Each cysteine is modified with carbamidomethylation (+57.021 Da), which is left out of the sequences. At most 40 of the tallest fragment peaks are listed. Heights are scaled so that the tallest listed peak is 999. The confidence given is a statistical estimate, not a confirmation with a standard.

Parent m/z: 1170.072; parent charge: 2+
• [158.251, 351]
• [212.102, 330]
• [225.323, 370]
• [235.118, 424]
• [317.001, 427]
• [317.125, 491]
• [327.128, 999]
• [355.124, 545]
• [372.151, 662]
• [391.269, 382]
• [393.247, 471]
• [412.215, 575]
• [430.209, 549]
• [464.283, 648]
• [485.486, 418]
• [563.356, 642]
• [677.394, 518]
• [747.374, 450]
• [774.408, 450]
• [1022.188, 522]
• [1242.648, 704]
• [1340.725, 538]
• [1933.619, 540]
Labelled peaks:
393.247,y3 +FVK
464.283,y4 +A
563.356,y5 +V
677.394,y6 +N
1340.725,y12
774.408,y7-18
327.128,int PND
372.151,int QEN
Candidates, best first:
1) TSQENPNDIVSAYKDNVAFVK [fairly confident, 90%]
Molecular formula: C102H159N27O36; Theoretical neutral mass: 2338.1441 Da; Intensity explained: 41%; Backbone bonds with an ion: 5 of 20; Protein: Phosphoribosylformylglycinamidine synthase (purL, A5FAQ1); Measured neutral mass: 2338.129 Da

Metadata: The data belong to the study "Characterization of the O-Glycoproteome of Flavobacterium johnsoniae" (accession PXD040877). In terms of species, the sample is from Flavobacterium johnsoniae UW101. Recorded for this sample: strain: UW101; material: soluble fraction; extract: SDS-PAGE gel bands, trypsin digest. The peptides result from digestion with trypsin. Instrument for these spectra: Orbitrap Fusion Lumos.